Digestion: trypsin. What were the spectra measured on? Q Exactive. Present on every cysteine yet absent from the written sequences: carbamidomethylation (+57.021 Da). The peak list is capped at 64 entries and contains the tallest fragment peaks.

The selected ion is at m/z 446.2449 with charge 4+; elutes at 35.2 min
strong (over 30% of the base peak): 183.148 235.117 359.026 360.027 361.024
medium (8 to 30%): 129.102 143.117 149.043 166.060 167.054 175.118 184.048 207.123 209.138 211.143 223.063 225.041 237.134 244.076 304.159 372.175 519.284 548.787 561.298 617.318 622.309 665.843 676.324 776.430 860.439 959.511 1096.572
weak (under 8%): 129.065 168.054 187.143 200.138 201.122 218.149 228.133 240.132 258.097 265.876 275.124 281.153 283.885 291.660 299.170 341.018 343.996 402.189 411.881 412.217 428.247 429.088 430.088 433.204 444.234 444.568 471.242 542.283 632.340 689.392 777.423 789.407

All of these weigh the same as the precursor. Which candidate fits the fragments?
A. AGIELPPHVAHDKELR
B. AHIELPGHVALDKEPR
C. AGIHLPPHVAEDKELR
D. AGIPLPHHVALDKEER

D, peptide AGIPLPHHVALDKEER. Count of matched b and y ions: 2 for A, 2 for B, 7 for C and 16 for D.

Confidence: almost certain
Identified fragments: 129.065 b2, 175.118 y1, 281.153 y4(2+), 304.159 y2, 372.175 internal PHH, 411.881 y10(3+), 412.217 y10(3+) M+1, 428.247 internal ALDK, 433.204 y3, 444.234 y11(3+), 444.568 y11(3+) M+1, 471.242 internal PHHV, 542.283 internal PHHVA, 548.787 y9(2+), 561.298 y4, 617.318 y10(2+), 665.843 y11(2+), 676.324 y5, 789.407 y6, 860.439 y7, 959.511 y8, 1096.572 y9